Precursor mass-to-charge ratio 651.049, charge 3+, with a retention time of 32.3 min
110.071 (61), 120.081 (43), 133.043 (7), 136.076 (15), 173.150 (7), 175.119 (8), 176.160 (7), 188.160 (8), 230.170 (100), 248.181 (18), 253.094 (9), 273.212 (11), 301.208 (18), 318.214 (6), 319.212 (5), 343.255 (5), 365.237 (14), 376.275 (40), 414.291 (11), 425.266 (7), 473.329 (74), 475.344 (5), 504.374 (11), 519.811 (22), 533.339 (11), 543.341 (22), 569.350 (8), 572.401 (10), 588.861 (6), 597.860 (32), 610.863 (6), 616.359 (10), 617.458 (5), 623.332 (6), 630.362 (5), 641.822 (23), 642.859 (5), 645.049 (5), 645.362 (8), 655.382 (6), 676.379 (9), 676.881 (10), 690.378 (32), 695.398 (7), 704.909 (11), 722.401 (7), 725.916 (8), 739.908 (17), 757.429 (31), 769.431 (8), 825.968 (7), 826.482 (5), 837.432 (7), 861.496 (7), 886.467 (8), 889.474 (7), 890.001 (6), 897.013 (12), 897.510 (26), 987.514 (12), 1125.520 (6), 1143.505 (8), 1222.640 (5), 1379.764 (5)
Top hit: (tmt)-LALDTC(cam)SIIYVPK(tmt), moderate, 75% or none of these, very weak, 25%
Measured neutral mass: 1950.125 Da
Assignments: 230.17 (tag ion) | 473.33 (y2) | 376.28 (y1) | 136.08 (imm Y) | 414.29 (b2) | 572.40 (y3) | 769.43 (y11²⁺) | 645.36 (parent-NH3³⁺) | 133.04 (imm C(cam)) | 655.38 (y9²⁺) | 343.26 (b1) | 1379.76 (b10) | 645.05 (parent-H2O³⁺)

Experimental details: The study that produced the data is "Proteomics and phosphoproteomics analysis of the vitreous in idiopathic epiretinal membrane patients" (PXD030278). Organism of origin: Homo sapiens. Experimental condition: material: vitreous humor. Proteins were digested with trypsin. Fragmentation was carried out by HCD, with Orbitrap Exploris 480 as the instrument.